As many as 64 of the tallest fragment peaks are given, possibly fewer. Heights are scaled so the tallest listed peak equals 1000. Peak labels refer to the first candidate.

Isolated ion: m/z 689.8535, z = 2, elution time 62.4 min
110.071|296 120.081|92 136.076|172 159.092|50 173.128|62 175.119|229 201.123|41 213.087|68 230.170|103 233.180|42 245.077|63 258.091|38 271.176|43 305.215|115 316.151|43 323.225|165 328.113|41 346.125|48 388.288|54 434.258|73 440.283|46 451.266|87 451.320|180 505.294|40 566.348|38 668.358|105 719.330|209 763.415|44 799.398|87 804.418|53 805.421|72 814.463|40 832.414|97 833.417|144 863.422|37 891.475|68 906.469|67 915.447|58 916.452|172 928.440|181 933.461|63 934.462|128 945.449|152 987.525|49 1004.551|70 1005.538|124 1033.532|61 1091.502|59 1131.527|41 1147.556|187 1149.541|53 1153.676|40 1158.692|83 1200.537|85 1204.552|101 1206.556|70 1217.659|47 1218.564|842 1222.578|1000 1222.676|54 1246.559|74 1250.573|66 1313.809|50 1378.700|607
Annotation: 175.119 is y1, 451.266 is y3, 945.449 is y7, 434.258 is b1, 505.294 is b2, 668.358 is b3, 799.398 is b4, 928.440 is b5, 1091.502 is b6, 271.176 is y2-17, 1378.700 is precursor, 136.076 is imm(Y), 305.215 is intact tag
Likeliest peptide: [+304.2071]-EAYMEYLR
Confidence: 99%
PTMs: a TMTpro tag on the N-terminus
Formula: C56[13C]7H96N12[15N]2O18S
Calculated mass: 1377.6923 Da
Precursor error: +0.1 ppm
Observed mass: 1377.692 Da

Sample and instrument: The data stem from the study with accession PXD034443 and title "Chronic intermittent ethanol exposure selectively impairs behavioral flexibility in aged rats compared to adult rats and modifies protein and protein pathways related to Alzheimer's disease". organism=Rattus norvegicus. Conditions of this sample: material: hippocampus; time: young adult (8 weeks old at start); tmt mix: ethanol gavage and water gavage rats; fraction: 21. The proteins were cleaved with trypsin. Measurements were performed with Q Exactive HF as the instrument.